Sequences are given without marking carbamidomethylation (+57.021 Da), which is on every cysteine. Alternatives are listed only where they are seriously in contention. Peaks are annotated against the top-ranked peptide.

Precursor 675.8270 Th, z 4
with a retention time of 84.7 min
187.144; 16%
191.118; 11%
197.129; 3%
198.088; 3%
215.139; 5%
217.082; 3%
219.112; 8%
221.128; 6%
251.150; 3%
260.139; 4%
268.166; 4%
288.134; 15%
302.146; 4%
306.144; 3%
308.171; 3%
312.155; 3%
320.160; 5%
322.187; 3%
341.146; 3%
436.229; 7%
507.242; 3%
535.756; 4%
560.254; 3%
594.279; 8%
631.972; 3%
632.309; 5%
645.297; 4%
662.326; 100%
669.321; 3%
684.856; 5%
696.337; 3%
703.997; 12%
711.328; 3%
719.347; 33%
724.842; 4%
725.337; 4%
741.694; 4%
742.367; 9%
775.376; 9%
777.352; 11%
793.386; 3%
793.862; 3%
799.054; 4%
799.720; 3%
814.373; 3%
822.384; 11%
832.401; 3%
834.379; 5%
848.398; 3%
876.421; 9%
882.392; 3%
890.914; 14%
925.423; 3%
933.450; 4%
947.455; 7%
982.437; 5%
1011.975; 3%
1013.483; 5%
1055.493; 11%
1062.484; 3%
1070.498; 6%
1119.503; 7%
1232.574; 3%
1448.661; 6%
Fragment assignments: 684.856 (y11^2), 742.367 (y12^2), 822.384 (y13^2), 890.914 (y14^2), 594.279 (y14^3), 947.455 (y15^2), 631.972 (y15^3), 1011.975 (y16^2), 1055.493 (y17^2), 703.997 (y17^3), 741.694 (y18^3), 775.376 (y19^3), 799.054 (y20^3), 306.144 (b3), 882.392 (y14-NH3^2), 288.134 (b3-H2O), 219.112 (internal-FA), 632.309 (y15^3 13C)
Match: GTFATLSELHCDKLHVDPEN(+0.98)FRL
Conf.: 90%
Not ruled out: none in contention
Mass error: -8.3 ppm; Matched intensity: 29%; Backbone bonds with an ion: 10 of 22; From protein: Hemoglobin subunit beta (HBB, P68871); Residues: 84-106; Species: Homo sapiens; Order not fixed by the main ion series: G1-F3, K13-L23

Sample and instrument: Taxonomy: Homo sapiens. The sample: material: lymph node metastasis tissue; clinical group: metastatic melanoma; extract: tryptic peptides, SCX fractionated; method: nano-LC C18, Q Exactive top10 DDA; fraction: SCX fraction 500 mM KCl. Ion dissociation was performed by HCD.